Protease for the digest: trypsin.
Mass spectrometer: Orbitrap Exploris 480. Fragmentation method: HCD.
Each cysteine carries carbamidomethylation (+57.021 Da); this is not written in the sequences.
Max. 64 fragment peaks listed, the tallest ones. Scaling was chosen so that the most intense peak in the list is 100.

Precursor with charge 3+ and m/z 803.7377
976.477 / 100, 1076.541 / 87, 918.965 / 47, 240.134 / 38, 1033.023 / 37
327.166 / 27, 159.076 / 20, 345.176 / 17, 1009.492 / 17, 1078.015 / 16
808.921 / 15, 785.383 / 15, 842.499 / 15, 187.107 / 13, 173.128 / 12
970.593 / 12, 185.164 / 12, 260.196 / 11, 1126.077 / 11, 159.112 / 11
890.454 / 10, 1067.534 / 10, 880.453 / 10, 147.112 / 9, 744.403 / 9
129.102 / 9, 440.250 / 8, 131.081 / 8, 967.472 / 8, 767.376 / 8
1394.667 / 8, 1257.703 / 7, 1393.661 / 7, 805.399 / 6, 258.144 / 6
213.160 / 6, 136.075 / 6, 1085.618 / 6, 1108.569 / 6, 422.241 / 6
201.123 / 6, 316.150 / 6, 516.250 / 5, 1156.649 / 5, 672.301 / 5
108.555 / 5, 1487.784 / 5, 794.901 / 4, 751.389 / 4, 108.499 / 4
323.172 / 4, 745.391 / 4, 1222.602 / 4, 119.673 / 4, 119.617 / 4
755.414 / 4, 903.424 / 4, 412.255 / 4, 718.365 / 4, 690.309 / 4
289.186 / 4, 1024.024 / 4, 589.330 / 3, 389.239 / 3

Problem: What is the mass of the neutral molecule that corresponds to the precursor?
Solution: Using (m/z − 1.00728) × 3, the mass is 2408.191 Da.

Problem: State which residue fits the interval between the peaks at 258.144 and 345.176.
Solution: The match is serine (S): gap 87.032, residue mass 87.032.

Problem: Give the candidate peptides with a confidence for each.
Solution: {"ASVSIDGYETETADKPKVEEIK": "very strong, 99%"}

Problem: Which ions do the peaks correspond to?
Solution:
  129.102 y1-H2O
  131.081 a2
  136.075 Y immonium
  147.112 y1
  159.076 b2
  159.112 int(SV-CO)
  173.128 int(SI-CO)
  187.107 int(SV)
  201.123 int(SI)
  240.134 b3-H2O
  258.144 b3
  260.196 y2
  316.150 int(SID)
  327.166 b4-H2O
  345.176 b4
  389.239 y3
  440.250 b5-H2O
  744.403 y13 2+
  808.921 y14 2+
  842.499 y7
  890.454 y15 2+
  918.965 y16 2+
  967.472 y17-H2O 2+
  970.593 y8
  976.477 y17 2+
  1033.023 y18 2+
  1067.534 y19-H2O 2+
  1076.541 y19 2+
  1085.618 y9
  1126.077 y20 2+
  1156.649 y10
  1257.703 y11
  1487.784 y13

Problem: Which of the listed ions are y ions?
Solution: y1, y2, y3, y7, y8, y9, y10, y11, y13, y14, y15, y16, y17, y18, y19 and y20.

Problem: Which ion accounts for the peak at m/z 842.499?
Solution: The peak at m/z 842.499 is assigned to y7, which represents the last 7 residues (PKVEEIK), charge 1+.